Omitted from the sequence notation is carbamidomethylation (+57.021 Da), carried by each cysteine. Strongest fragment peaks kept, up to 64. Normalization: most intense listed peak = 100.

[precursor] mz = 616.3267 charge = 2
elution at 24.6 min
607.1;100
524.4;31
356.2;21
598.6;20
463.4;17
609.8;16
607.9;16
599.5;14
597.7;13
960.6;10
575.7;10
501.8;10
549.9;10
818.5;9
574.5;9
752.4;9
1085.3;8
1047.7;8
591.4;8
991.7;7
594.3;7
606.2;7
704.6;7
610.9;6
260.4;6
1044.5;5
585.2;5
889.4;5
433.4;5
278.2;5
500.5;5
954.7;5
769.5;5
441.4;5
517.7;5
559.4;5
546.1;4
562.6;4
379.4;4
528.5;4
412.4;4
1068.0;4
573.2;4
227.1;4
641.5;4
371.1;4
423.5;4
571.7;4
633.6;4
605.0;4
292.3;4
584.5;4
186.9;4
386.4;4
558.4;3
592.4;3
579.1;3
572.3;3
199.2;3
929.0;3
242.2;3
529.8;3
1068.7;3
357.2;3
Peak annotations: 278.2: y2 +MK | 463.4: y4 +GQ | 591.4: y5 +Q | 704.6: y6 +L | 818.5: y7 +N | 889.4: y8 +A | 960.6: y9 +A | 1047.7: y10 +S | 524.4: y10++ | 528.5: b6 | 641.5: b7 +L | 769.5: b8 +Q | 954.7: b10 +GQ | 752.4: b8-NH3 | 1068.7: b11-NH3 | 386.4: a5 | 607.1: precursor-H2O++ | 592.4: y5 isotope
Likeliest peptide: AISAANLQGQMK (99%)
Modifications: none
Chemical formula: C51H90N16O17S
Precursor error: -0.2 ppm
Matched intensity: 44%
Bond coverage: 8 of 11

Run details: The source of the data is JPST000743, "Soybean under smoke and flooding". Sample conditions: organism: Glycine max. Enzymatic digestion was performed using trypsin. The data come from LTQ Orbitrap. Fragment tolerance: 0.5 m/z.